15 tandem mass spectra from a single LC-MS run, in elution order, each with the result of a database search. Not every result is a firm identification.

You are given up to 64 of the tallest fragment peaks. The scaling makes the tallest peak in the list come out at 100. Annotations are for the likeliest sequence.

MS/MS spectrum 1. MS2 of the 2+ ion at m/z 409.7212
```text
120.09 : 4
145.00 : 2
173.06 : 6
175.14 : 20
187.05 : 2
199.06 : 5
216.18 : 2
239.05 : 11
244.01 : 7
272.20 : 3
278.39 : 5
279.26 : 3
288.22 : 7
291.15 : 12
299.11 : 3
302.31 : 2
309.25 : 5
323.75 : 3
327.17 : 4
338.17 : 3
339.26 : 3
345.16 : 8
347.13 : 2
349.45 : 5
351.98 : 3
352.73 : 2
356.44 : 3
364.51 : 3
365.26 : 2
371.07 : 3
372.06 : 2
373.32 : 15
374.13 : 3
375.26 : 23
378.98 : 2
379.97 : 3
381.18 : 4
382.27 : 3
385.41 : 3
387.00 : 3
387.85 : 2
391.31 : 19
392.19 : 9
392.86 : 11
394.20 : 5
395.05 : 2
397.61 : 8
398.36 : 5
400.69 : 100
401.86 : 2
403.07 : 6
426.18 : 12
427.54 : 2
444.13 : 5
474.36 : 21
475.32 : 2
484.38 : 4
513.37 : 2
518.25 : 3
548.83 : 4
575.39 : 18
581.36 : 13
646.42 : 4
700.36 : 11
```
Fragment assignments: 175.14 y1, 288.22 y2, 375.26 y3, 474.36 y4, 575.39 y5, 646.42 y6, 173.06 b2, 244.01 b3, 345.16 b4, 444.13 b5, 327.17 b4-H2O, 426.18 b5-H2O, 145.00 a2, 216.18 a3, 400.69 parent-H2O^2, 475.32 y4+i
Sequence: N(+0.98)GATVSLR
Confidence: 0.98
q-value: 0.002
Measured neutral mass: 817.428 Da
Order taken from the database: N1-G2

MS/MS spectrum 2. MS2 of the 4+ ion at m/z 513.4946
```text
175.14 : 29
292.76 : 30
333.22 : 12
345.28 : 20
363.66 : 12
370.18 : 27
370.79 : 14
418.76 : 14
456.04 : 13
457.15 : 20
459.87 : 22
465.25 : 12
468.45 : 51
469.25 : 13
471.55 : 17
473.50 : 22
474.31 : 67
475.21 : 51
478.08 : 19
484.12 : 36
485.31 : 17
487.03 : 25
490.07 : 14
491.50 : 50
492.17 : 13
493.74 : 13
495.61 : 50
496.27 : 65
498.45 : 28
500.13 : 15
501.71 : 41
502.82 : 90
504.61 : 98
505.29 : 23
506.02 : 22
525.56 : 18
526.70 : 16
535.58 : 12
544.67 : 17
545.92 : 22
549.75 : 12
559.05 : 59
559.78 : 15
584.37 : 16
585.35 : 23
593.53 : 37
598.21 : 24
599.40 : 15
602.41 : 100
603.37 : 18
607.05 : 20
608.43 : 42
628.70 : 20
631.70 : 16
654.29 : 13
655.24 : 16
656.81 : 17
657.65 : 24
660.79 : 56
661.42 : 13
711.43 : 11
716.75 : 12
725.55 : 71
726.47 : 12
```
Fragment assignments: 175.14 y1, 345.28 y3, 474.31 y4, 468.45 y8^2, 660.79 y18^3, 501.71 b10^2, 559.05 b11^2, 608.43 b12^2, 656.81 b13^2, 725.55 b14^2, 484.12 b14^3, 584.37 y5-H2O, 602.41 y5 or y10^2
Sequence: APSHGALTLDDVPHQEAVR with a calcium ion in place of two protons (+37.947 Da) (unlocalised)
Confidence: 0.90
Measured neutral mass: 2049.949 Da

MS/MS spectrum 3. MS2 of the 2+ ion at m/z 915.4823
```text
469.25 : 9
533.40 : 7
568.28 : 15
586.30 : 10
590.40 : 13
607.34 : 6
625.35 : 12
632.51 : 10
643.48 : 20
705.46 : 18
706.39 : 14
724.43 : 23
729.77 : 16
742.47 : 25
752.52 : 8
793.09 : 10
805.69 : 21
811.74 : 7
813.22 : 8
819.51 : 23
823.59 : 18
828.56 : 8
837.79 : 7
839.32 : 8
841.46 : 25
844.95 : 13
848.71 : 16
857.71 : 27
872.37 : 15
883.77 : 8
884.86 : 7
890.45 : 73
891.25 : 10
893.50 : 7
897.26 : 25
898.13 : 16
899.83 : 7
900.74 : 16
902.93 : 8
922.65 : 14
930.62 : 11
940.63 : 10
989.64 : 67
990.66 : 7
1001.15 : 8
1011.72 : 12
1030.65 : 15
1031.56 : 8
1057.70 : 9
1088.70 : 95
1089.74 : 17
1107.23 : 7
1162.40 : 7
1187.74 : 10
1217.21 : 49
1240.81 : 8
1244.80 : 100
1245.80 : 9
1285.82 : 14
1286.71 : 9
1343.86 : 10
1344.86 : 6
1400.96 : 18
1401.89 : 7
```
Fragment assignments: 533.40 y5, 590.40 y6, 705.46 y7, 819.51 y8, 890.45 y9, 989.64 y10, 1088.70 y11, 1187.74 y12, 1244.80 y13, 1343.86 y14, 1400.96 y15, 837.79 y18^2, 586.30 b7, 643.48 b8, 742.47 b9, 841.46 b10, 940.63 b11, 1011.72 b12, 1240.81 b14, 828.56 y18-H2O^2, 469.25 b6-H2O, 568.28 b7-H2O, 625.35 b8-H2O, 724.43 b9-H2O, 823.59 b10-H2O, 922.65 b11-H2O, 990.66 y10+i, 1089.74 y11+i, 1245.80 y13+i, 1344.86 y14+i, 1401.89 y15+i
Sequence: VGGSEGVGVVVANN(+0.98)GSSVIK
Confidence: 0.98
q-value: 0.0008
Measured neutral mass: 1828.950 Da
Order taken from the database: V1-G2, G3-E5, S16-K20

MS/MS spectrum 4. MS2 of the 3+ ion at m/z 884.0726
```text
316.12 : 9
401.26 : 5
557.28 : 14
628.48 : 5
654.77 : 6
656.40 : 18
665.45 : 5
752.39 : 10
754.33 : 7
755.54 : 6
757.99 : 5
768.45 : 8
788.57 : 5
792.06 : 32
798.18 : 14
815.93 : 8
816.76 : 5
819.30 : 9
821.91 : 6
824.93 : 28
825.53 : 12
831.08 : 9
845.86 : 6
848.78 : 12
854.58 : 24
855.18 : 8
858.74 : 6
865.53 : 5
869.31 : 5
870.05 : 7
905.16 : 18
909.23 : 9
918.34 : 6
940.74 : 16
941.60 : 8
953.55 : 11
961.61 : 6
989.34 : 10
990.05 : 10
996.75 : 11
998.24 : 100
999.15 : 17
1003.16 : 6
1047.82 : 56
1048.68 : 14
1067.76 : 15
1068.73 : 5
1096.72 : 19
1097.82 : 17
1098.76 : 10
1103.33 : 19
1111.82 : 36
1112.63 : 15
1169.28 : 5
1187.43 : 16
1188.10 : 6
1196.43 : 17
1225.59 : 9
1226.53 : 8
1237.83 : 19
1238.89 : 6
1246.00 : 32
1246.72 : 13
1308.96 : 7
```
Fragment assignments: none made
Sequence: not identified
Measured neutral mass: 2649.196 Da

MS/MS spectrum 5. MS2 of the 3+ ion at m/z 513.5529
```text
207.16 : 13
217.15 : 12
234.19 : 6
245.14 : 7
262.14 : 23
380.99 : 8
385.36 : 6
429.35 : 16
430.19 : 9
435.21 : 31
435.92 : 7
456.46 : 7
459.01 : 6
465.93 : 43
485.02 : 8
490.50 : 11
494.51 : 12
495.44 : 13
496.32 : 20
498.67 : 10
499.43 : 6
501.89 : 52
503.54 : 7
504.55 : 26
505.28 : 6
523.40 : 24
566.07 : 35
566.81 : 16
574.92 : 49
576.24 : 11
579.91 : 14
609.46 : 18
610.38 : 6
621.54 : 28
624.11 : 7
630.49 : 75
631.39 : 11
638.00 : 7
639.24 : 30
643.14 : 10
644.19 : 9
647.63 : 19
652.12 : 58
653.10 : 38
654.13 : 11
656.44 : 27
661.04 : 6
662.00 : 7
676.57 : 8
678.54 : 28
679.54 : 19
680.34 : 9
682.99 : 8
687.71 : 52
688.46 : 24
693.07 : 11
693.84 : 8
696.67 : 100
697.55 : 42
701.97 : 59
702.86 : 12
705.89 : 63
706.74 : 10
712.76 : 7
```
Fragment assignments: 494.51 y4, 574.92 y10^2, 696.67 y12^2, 262.14 b2, 630.49 b6, 523.40 b9^2, 579.91 b10^2, 631.39 b6+i
Sequence: FNEPAAFDDLFSK with a calcium ion in place of two protons (+37.947 Da); the site is not settled
Confidence: 0.90
Measured neutral mass: 1537.637 Da

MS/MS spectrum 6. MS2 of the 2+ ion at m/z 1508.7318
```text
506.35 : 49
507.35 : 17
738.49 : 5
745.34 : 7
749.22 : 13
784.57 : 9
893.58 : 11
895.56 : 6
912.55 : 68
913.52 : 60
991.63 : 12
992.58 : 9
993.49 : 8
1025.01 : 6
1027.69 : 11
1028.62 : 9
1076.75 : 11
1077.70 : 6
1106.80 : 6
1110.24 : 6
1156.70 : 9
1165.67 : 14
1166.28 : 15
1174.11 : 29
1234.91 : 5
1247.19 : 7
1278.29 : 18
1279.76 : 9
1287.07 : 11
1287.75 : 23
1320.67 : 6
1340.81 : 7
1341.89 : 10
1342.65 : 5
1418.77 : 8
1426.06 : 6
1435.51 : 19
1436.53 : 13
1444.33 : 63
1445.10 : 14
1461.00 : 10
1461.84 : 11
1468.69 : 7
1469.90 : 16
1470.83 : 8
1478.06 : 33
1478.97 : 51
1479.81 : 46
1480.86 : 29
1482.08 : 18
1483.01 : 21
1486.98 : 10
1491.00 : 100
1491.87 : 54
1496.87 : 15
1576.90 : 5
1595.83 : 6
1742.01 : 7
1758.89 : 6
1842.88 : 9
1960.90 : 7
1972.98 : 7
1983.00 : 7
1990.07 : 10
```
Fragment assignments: 506.35 y4, 784.57 y6, 912.55 y7, 1027.69 y8, 1156.70 y9, 1496.87 y12, 749.22 y12^2, 1110.24 y18^2, 1174.11 y19^2, 1287.07 y21^2, 1444.33 y23^2, 1990.07 b16, 895.56 y7-NH3, 1278.29 y21-H2O^2, 1435.51 y23-H2O^2, 893.58 b7-H2O, 1842.88 b15-H2O, 1972.98 b16-NH3, 507.35 y4+i
Sequence: EWQPEQLQ(+0.98)TTYDAIREDKYDAFIR
Confidence: 0.50
Alternatives: EWQPEQLQTTYDAIREDKYDAFIR picked at isotope +1 (0.25); EWQPEQ(+0.98)LQTTYDAIREDKYDAFIR (0.10)
The 1 Da shift has two readings: isotope or deamidation.
Measured neutral mass: 3015.449 Da

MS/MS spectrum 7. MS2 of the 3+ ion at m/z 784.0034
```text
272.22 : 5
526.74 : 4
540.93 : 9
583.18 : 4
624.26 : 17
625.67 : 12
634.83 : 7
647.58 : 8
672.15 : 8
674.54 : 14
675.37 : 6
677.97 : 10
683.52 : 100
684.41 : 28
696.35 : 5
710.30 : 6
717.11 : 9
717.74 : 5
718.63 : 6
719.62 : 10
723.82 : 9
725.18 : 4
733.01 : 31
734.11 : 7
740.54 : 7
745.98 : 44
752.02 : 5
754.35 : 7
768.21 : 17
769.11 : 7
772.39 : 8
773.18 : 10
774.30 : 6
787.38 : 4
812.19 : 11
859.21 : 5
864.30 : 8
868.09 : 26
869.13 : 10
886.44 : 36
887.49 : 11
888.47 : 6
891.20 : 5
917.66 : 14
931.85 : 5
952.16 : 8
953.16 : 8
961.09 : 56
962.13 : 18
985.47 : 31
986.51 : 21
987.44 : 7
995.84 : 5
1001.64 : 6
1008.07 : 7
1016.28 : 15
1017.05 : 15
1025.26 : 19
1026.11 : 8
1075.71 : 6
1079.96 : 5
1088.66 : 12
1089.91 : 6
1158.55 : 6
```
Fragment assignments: 624.26 y4, 787.38 y5, 886.44 y6, 985.47 y7, 719.62 y11^2, 768.21 y12^2, 868.09 y14^2, 917.66 y15^2, 961.09 y16^2, 1025.26 y17^2, 540.93 b10^2, 625.67 b12^2, 683.52 b13^2, 733.01 b14^2, 864.30 b16^2, 1088.66 b19^2, 674.54 b13-H2O^2, 723.82 b14-H2O^2, 887.49 y6+i, 986.51 y7+i
Sequence: DSVQSVLSPELGDVVYC(+57.02)C(+57.02)ER, carrying a calcium ion in place of two protons (+37.947 Da) at an undetermined site
Confidence: 0.90
Measured neutral mass: 2348.988 Da

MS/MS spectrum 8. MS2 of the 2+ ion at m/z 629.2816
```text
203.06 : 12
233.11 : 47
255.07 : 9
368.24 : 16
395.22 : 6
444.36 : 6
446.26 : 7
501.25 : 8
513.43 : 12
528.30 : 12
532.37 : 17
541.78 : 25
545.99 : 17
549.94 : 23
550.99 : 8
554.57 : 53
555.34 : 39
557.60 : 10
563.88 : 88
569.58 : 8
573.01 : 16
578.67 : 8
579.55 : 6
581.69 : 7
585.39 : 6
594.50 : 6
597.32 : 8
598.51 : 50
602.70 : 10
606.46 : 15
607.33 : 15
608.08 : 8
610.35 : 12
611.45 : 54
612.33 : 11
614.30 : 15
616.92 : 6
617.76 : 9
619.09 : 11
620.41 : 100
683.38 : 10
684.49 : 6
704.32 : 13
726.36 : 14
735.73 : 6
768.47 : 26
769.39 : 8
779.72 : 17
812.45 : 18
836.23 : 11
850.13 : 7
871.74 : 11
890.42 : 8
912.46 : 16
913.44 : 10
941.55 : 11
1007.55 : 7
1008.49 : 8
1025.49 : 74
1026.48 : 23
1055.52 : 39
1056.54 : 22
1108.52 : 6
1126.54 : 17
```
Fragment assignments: 233.11 y2, 532.37 y4, 683.38 y5, 812.45 y6, 941.55 y7, 1055.52 y8, 203.06 b2, 446.26 b4, 726.36 b6, 912.46 b7, 1025.49 b8, 1126.54 b9, 1007.55 b8-H2O, 1008.49 b8-NH3, 1108.52 b9-H2O, 620.41 parent-H2O^2, 913.44 b7+i, 1026.48 b8+i, 1056.54 y8+i
Sequence: TTNEEEWLTL + a sodium ion in place of a proton (+21.982 Da) (site open)
Confidence: 0.90
Measured neutral mass: 1256.549 Da

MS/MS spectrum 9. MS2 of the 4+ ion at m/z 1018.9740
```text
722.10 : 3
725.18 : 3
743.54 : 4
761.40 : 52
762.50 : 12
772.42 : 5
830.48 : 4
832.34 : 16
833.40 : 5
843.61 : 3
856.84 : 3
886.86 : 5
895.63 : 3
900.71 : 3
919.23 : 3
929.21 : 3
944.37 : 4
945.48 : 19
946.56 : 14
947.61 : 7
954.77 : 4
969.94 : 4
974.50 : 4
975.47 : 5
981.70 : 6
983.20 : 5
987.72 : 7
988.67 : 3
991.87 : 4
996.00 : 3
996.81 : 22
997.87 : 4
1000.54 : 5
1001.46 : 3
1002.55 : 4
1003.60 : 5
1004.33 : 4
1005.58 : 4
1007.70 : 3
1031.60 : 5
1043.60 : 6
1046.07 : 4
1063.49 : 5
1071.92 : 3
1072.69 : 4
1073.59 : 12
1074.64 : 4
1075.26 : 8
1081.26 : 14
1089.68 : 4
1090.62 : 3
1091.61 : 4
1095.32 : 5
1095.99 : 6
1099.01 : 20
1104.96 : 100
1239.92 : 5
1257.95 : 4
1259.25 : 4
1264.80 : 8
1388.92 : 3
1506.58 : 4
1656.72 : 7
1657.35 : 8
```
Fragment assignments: 761.40 y8, 832.34 y9, 945.48 y10, 1002.55 y11, 1031.60 b19^2, 1081.26 b29^3, 1104.96 b30^3, 996.81 y19-H2O^2, 1099.01 b30-NH3^3 or b30-H2O^3, 762.50 y8+i, 833.40 y9+i, 946.56 y10+i
Sequence: KFHDLVSNSMPWPPGTAPVSC(+57.02)EEMMLQGLAPGTC(+57.02)GGGR picked at isotope +1
Confidence: 0.55
Measured neutral mass: 4071.867 Da (M+1 peak)

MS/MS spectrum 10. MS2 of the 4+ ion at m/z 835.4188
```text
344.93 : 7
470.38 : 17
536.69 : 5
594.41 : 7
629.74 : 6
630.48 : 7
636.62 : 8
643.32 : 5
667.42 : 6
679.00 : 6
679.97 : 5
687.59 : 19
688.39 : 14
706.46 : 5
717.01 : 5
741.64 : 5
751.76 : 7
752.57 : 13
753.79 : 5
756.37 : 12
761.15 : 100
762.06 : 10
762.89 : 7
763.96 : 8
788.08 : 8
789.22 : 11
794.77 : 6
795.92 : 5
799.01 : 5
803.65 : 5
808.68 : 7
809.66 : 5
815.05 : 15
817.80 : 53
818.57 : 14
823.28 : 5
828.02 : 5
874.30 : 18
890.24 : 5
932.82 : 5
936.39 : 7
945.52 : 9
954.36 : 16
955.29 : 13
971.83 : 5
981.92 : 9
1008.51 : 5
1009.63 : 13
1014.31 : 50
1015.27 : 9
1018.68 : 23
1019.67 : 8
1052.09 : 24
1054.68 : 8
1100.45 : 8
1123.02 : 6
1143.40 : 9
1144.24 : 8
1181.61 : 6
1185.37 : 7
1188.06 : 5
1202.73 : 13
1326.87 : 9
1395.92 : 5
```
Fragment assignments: 344.93 y6^2, 594.41 y10^2, 687.59 y12^2, 761.15 y13^2, 817.80 y14^2, 874.30 y15^2, 954.36 y16^2, 636.62 y16^3, 1018.68 y17^2, 1143.40 y19^2, 981.92 y25^3, 1014.31 y26^3, 717.01 b13^2, 1054.68 y9-H2O, 1009.63 y17-H2O^2
Sequence: SVLPHVDFASSYEC(+57.02)LLFDADRLN(+0.98)GTLNRK
Confidence: 0.95
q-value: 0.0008
Measured neutral mass: 3337.646 Da
Order taken from the database: S1-L3, H5-S10, S11-Y12, D18-A19, D20-N23, G24-K29

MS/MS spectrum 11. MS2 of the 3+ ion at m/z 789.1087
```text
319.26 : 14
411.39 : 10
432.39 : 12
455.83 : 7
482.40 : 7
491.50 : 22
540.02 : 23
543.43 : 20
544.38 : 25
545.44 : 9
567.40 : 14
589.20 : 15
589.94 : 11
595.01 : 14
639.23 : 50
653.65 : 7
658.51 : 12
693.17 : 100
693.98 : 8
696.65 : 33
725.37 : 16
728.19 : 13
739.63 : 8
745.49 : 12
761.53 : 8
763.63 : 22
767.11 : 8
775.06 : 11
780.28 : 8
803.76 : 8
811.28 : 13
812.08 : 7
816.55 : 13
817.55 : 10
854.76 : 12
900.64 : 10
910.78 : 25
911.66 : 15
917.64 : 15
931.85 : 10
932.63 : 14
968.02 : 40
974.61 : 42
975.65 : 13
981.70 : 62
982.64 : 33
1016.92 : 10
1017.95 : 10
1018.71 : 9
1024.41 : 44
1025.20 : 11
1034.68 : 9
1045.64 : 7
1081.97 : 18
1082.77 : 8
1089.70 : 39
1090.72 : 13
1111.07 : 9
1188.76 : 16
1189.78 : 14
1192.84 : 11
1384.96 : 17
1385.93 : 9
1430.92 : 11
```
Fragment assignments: 319.26 y3, 432.39 y4, 658.51 y6, 745.49 y7, 917.64 y9, 974.61 y10, 1089.70 y11, 1188.76 y12, 595.01 y12^2, 1384.96 y14, 693.17 y14^2, 567.40 b5, 763.63 b7, 455.83 b8^2, 981.70 b9, 491.50 b9^2, 540.02 b10^2, 639.23 b12^2, 696.65 b13^2, 725.37 b14^2, 811.28 b16^2, 854.76 b17^2, 968.02 b19^2, 1024.41 b20^2, 1081.97 b21^2, 1045.64 y21-H2O^2, 482.40 b9-H2O^2, 1430.92 b14-H2O, 975.65 y10+i, 982.64 b9+i, 1090.72 y11+i, 1189.78 y12+i, 1385.93 y14+i
Sequence: TRPVLPVFAPVVDGN(+0.98)GSLLLDGK
Confidence: 0.90
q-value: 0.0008
Measured neutral mass: 2364.304 Da
Order taken from the database: T1-L5, P6-V7, N15-G16, G22-K23

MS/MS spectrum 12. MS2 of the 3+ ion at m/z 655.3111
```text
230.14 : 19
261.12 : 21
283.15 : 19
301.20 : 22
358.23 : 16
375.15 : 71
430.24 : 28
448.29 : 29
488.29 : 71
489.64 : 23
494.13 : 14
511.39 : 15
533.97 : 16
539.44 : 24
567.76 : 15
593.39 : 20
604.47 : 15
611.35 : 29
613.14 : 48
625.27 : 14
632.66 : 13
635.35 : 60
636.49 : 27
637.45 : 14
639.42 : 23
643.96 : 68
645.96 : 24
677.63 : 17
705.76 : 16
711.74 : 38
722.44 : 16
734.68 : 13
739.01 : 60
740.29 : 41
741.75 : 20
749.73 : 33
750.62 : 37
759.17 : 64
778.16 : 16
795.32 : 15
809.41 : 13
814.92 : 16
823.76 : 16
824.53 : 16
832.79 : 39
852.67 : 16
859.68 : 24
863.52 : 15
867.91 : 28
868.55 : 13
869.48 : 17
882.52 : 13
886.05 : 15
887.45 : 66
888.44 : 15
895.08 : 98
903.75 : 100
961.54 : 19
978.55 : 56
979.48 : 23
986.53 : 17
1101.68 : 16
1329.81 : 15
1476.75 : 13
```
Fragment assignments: 261.12 y2, 375.15 y3, 488.29 y4, 635.35 y5, 863.52 y7, 978.55 y8, 489.64 y8^2, 539.44 y9^2, 613.14 y10^2, 677.63 y11^2, 759.17 y12^2, 832.79 y13^2, 867.91 y14^2, 903.75 y15^2, 230.14 b3, 301.20 b4, 448.29 b5, 611.35 b6, 740.29 b7, 887.45 b8, 986.53 b9, 494.13 b9^2, 1101.68 b10, 1476.75 b13, 739.01 b13^2, 795.32 b14^2, 852.67 b15^2, 358.23 y3-NH3, 961.54 y8-NH3, 283.15 b4-H2O, 430.24 b5-H2O, 593.39 b6-H2O, 722.44 b7-H2O, 869.48 b8-H2O, 636.49 y5+i, 888.44 b8+i, 979.48 y8+i
Sequence: SAAAFYEFVDNNFLNNK
Confidence: 0.99
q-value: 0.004
Measured neutral mass: 1962.911 Da
Order taken from the database: S1-A2, N16-K17

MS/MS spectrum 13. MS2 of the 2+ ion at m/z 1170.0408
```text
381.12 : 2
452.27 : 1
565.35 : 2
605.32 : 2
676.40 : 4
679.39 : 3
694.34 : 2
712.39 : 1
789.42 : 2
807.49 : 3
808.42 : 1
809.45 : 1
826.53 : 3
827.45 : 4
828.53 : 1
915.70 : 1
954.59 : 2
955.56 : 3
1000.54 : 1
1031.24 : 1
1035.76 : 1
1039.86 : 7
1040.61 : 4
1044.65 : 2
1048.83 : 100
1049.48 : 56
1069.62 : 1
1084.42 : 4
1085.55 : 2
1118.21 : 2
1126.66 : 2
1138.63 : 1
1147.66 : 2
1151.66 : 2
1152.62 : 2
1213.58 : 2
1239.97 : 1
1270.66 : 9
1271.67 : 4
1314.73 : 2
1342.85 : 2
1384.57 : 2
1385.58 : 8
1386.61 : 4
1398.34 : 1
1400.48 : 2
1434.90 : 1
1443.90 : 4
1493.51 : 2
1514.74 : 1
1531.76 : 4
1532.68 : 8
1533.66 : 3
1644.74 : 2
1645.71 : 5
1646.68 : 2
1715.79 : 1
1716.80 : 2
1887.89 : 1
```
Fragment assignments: 565.35 y5, 679.39 y6, 826.53 y7, 955.56 y8, 1084.42 y9, 1270.66 y11, 1385.58 y12, 1532.68 y13, 1645.71 y14, 1048.83 y18^2, 694.34 b6, 807.49 b7, 954.59 b8, 1126.66 b10, 676.40 b6-H2O, 1085.55 y9+i, 1271.67 y11+i, 1386.61 y12+i, 1533.66 y13+i, 1646.68 y14+i
Sequence: ELPPWAIFN(+0.98)GEEEFNMTTGR
Confidence: 0.99
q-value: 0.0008
Measured neutral mass: 2338.067 Da
Order taken from the database: E1-L2, P3-A6, M16-R20

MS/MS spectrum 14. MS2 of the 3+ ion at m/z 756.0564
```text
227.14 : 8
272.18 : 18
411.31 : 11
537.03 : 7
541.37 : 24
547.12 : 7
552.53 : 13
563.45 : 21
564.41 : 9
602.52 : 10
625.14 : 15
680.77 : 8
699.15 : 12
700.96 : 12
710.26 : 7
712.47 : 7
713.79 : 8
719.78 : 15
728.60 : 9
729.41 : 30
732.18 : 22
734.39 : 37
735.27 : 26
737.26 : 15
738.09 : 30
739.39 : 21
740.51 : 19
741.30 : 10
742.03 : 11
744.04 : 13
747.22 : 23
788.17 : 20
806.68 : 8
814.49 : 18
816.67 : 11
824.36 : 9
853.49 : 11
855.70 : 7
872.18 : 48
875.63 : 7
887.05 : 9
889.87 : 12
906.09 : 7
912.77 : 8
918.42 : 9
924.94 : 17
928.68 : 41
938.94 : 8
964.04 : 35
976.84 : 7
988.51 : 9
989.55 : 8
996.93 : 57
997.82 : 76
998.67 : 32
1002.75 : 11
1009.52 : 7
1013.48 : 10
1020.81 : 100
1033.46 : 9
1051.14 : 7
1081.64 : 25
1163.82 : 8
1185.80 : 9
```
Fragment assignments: 729.41 y12^2, 814.49 y14^2, 872.18 y15^2, 928.68 y16^2, 964.04 y17^2, 1020.81 y18^2, 227.14 b2, 411.31 b4, 1163.82 b11, 938.94 b17^2, 547.12 y5-NH3
Sequence: LLLALDGLQLLPMC(+57.02)ESSSQR with a sodium ion in place of a proton (+21.982 Da); the site is not settled
Confidence: 0.90
Measured neutral mass: 2265.147 Da

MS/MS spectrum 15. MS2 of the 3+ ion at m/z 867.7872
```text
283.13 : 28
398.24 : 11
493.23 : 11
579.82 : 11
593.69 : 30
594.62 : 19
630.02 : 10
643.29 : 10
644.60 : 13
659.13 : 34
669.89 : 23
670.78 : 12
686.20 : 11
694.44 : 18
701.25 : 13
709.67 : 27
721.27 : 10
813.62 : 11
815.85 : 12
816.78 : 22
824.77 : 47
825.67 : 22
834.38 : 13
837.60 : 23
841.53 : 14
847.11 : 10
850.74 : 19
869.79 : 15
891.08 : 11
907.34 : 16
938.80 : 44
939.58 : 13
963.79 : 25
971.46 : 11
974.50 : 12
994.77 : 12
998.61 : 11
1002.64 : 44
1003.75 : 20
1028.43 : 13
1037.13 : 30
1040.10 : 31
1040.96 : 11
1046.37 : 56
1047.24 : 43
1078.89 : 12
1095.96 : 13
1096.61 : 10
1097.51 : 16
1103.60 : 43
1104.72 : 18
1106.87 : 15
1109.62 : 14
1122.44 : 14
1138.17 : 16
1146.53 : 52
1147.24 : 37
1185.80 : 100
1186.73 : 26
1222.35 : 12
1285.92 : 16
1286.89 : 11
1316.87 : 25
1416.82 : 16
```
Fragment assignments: 841.53 y8, 1185.80 y11, 593.69 y11^2, 1316.87 y12, 659.13 y12^2, 813.62 y15^2, 938.80 y17^2, 1002.64 y18^2, 1046.37 y19^2, 1146.53 y21^2, 398.24 b3, 1285.92 b11, 1416.82 b12, 283.13 a2, 643.29 y6 or b11^2, 1286.89 b11+i
Sequence: YFSLSQLDPLVMPSC(+57.02)VVQLLAAK, carrying a sodium ion in place of a proton (+21.982 Da) at an undetermined site
Confidence: 0.90
Measured neutral mass: 2600.340 Da

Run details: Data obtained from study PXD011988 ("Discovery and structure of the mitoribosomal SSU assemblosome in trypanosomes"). Species: Trypanosoma brucei brucei TREU927. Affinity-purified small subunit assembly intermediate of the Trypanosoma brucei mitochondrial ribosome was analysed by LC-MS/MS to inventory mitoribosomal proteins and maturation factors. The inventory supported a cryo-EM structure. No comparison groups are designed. Sample details: strain: TREU927; material: affinity-purified mitoribosomal small subunit assembly intermediate. Proteins were digested with trypsin. Acquired on LTQ Orbitrap Elite. MS2 resolution: low (0.5 m/z tolerance).